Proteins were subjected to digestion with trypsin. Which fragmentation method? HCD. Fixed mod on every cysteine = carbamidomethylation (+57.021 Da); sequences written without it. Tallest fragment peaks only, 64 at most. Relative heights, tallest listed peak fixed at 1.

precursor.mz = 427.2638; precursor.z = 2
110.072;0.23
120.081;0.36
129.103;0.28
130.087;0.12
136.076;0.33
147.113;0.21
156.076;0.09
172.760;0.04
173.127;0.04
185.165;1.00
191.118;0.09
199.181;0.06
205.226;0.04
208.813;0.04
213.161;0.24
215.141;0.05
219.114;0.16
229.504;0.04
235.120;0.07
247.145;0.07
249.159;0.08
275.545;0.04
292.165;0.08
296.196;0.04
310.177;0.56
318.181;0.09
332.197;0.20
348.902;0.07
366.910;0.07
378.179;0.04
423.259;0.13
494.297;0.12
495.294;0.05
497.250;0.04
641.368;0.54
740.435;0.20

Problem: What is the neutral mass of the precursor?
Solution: 852.513 Da, found by subtracting 1.00728 from the m/z and multiplying the difference by 2.

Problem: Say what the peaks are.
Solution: 147.11 (y1 +K), 310.18 (y2 +Y), 423.26 (y3 +I), 494.30 (y4 +A), 641.37 (y5 +F), 740.44 (y6 +V), 213.16 (b2 +IV), 129.10 (y1-H2O), 130.09 (y1-NH3), 292.17 (y2-H2O), 185.17 (a2), 191.12 (internal FA-CO), 219.11 (internal FA), 247.15 (internal VF), 318.18 (internal VFA), 332.20 (internal FAI), 120.08 (imm(F)), 136.08 (imm(Y))

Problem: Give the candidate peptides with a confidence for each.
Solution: IVFAIYK (confidence 0.99)

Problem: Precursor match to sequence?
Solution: The m/z calculates to 427.2627, so the error is +2.5 ppm.

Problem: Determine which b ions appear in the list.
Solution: b2.

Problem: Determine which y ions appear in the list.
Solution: y1, y2, y3, y4, y5 and y6.

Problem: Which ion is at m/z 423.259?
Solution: The annotation at m/z 423.259 is y3, which stands for the last 3 residues (IYK), charge 1+.